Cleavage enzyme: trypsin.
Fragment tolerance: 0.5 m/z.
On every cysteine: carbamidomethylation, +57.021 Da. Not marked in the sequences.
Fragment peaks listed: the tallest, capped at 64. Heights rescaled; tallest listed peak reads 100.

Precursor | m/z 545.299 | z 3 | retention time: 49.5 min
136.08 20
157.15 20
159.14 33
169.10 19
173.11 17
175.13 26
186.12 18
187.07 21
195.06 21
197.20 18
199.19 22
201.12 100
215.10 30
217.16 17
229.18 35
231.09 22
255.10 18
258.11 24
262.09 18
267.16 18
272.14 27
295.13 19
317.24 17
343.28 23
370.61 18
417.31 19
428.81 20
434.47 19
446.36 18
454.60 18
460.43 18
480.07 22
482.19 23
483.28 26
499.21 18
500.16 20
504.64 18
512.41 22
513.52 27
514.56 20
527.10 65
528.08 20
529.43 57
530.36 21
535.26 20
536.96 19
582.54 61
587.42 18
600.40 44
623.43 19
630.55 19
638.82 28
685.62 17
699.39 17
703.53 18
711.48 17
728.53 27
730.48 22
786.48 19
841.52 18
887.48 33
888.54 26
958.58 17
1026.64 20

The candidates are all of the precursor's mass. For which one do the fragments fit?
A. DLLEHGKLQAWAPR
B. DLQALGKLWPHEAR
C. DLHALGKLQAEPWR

Answer: A
b and y ion matches: 13 for A, 8 for B and 7 for C.

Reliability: 99%
Ion assignments: 175.13 is y(1), 272.14 is y(2), 343.28 is y(3), 529.43 is y(4), 600.40 is y(5), 728.53 is y(6), 841.52 is y(7), 1026.64 is y(9), 582.54 is y(10)^2, 703.53 is y(12)^2, 229.18 is b(2), 730.48 is b(13)^2, 157.15 is y(1)-H2O, 201.12 is a(2), 159.14 is imm(W), 530.36 is y(4) isotope